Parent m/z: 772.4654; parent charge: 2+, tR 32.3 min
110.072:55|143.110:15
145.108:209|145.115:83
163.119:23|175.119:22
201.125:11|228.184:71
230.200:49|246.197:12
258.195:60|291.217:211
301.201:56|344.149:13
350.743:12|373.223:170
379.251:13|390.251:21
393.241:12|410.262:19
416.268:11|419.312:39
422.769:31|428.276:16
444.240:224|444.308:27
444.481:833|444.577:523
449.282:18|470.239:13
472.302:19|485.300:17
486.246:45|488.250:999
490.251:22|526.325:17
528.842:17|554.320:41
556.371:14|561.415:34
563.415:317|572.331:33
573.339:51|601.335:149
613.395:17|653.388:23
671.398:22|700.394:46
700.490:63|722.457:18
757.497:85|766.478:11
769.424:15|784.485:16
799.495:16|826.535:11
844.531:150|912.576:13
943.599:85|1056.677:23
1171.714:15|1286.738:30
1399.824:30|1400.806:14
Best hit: (itraq4)-IDDIVSGHK(itraq4)K(itraq4)
Confidence: confident
PTMs: an iTRAQ 4-plex tag on the N-terminus, an iTRAQ 4-plex tag on K9 and an iTRAQ 4-plex tag on K10
Chemical formula: C60[13C]9H118N17[15N]3O19
Theoretical neutral mass: 1542.9095 Da
Error: +4.4 ppm
Intensity explained: 53%
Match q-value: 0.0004
Protein match: T-complex protein 1 subunit gamma (CCT3, P49368)
Location: 519-528
Species: Homo sapiens
Precursor neutral mass: 1542.916 Da
Residues whose order the peaks leave open: G7-H8
Fragment ions: 110.07 = imm. H; 145.11 = cleaved tag; 230.20 = a1; 258.20 = b1; 291.22 = y1; 344.15 = internal-DDI; 373.22 = b2; 410.26 = internal-HK(itraq4); 422.77 = y5^2; 470.24 = b3-18; 472.30 = y6^2; 488.25 = b3; 528.84 = y7^2; 554.32 = internal-SGHK(itraq4); 563.42 = y2; 573.34 = a4; 601.34 = b4; 757.50 = y4; 769.42 = b6-18; 844.53 = y5; 943.60 = y6; 1056.68 = y7; 1171.71 = y8; 1286.74 = y9

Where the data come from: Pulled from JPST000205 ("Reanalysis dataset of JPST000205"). This one is from Homo sapiens. Sample details: strain: HCT116; material: cells; health: colorectal cancer; itraq mix: metastatic clone (116, 117) vs non-metastatic parent clone (114, 115). The protease used was trypsin. What were the spectra measured on? LTQ Orbitrap Velos.